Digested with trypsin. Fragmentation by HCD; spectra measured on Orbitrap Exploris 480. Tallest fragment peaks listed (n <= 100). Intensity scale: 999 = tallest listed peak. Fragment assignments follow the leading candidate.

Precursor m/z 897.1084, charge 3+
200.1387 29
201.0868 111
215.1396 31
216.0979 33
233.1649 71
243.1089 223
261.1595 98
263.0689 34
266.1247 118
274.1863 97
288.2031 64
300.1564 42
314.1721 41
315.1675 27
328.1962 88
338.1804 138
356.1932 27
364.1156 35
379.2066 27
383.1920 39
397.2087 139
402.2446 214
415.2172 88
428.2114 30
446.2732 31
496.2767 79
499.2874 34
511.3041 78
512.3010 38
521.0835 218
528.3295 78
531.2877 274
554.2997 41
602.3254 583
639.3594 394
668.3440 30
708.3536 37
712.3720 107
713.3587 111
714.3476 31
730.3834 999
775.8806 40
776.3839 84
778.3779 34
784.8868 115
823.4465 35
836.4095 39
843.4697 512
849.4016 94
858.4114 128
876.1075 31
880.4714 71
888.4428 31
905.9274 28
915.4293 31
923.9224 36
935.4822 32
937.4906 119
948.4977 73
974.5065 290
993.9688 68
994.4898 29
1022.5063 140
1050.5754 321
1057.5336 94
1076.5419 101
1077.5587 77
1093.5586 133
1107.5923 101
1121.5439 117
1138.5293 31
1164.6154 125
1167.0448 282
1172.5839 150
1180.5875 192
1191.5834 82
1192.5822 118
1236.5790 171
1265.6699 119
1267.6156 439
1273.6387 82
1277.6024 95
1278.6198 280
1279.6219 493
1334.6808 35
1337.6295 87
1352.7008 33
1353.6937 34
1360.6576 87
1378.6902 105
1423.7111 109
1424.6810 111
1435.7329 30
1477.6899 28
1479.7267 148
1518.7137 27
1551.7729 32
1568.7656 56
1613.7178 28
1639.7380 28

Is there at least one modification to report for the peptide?
Modified: yes (oxidation on M17).

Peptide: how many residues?
A total of 25 residues.

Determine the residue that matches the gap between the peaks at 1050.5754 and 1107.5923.
Taking the difference yields 57.0169, in agreement with glycine (G), residue mass 57.0215.

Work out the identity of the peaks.
274.1863 = y2 | 402.2446 = y3 | 531.2877 = y4 | 602.3254 = y5 | 730.3834 = y6 | 843.4697 = y7 | 974.5065 = y8 | 1121.5439 = y9 | 1236.5790 = y10 | 1337.6295 = y11 | 1639.7380 = y15 | 261.1595 = b2 | 511.3041 = b4 | 639.3594 = b5 | 823.4465 = b7 | 880.4714 = b8 | 937.4906 = b9 | 1050.5754 = b10 | 1107.5923 = b11 | 554.2997 = b11²⁺ | 1164.6154 = b12 | 1265.6699 = b13 | 1352.7008 = b14 | 1568.7656 = b16 | 784.8868 = b16²⁺ | 858.4114 = b17²⁺ | 923.9224 = b18²⁺ | 712.3720 = y6-H2O | 713.3587 = y6-NH3 | 1360.6576 = y12-CH4SO | 1518.7137 = y14-CH4SO | 1334.6808 = b14-H2O | 668.3440 = b14-NH3²⁺ | 1435.7329 = b15-H2O | 775.8806 = b16-H2O²⁺ | 776.3839 = b16-NH3²⁺ | 849.4016 = b17-H2O²⁺ | 233.1649 = a2 | 201.0868 = int(AE) | 216.0979 = int(GGT) | 263.0689 = int(DM[+15.9949]) | 266.1247 = int(HQ) | 315.1675 = int(SGGI) | 364.1156 = int(TDM[+15.9949]) | 379.2066 = int(IHQ) | 428.2114 = int(AEQV) | 1353.6937 = b14 iso1

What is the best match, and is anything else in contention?
FLIHQPSGGIGGTSTDM[+15.9949]MIQAEQVR
How sure: confident
Competing matches: none close

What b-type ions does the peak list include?
b2, b4, b5, b7, b8, b9, b10, b11, b12, b13, b14, b16, b17 and b18.

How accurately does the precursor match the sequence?
The expected m/z is 897.1073, making the error +1.3 ppm.